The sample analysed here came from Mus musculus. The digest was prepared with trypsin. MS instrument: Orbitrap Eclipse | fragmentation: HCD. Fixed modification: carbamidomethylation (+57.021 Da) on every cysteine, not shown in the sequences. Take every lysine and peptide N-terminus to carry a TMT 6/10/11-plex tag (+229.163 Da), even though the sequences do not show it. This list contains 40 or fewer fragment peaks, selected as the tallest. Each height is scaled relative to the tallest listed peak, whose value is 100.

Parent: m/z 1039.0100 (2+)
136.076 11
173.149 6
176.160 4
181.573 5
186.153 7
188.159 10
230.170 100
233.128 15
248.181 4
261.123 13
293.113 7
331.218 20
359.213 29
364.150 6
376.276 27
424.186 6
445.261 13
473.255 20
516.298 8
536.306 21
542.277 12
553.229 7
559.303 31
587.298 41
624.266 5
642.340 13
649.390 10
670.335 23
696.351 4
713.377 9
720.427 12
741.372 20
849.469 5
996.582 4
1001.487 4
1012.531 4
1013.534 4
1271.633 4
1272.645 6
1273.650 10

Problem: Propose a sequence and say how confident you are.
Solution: {"ENNM(ox)APYYEALCK": "99%"}

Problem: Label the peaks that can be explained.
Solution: 136.076: imm Y, 230.170: intact tag, 233.128: internal PY-CO, 261.123: internal PY, 293.113: internal YE, 331.218: a1, 359.213: b1, 364.150: internal YEA, 376.276: y1, 424.186: internal PYY, 445.261: a2, 473.255: b2, 536.306: y2, 553.229: internal PYYE, 559.303: a3, 587.298: b3, 624.266: internal PYYEA, 649.390: y3, 670.335: b4-CH4SO, 720.427: y4, 741.372: b5-CH4SO, 849.469: y5, 1001.487: b7-CH4SO, 1012.531: y6, 1013.534: y6 13C, 1272.645: y8

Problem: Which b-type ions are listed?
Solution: b1, b2 and b3.

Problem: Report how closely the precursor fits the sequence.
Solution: Computed m/z 1039.0104, giving -0.4 ppm error.

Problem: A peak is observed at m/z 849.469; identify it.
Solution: Identity of m/z 849.469: y5 - the last 5 residues (EALCK), charge 1+.

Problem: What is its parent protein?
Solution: 26S proteasome non-ATPase regulatory subunit 6 (Psmd6, Q99JI4), residues 47 to 59.